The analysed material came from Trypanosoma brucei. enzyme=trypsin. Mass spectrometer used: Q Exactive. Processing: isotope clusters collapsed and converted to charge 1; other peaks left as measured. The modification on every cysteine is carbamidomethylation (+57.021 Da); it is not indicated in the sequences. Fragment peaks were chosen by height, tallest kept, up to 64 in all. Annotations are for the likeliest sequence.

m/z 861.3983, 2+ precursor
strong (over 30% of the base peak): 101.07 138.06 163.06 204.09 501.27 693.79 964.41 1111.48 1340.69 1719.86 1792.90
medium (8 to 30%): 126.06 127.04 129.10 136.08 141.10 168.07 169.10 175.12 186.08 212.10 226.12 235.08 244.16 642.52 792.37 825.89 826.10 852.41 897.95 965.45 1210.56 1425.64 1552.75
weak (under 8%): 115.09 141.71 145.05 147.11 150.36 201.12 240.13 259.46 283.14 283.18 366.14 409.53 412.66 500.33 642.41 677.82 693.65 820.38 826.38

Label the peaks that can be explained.
175.12 is y1, 792.37 is y6, 964.41 is y8, 1111.48 is y9, 1210.56 is y10, 1425.64 is y13, 169.10 is b2, 141.10 is a2, 101.07 is Q immonium

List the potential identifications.
APQGGTVFGDIESCQR
Reliability: 99%

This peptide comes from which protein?
C2 domain-containing protein (Tb10.6k15.0640, Q38A05), residues 1009 to 1024.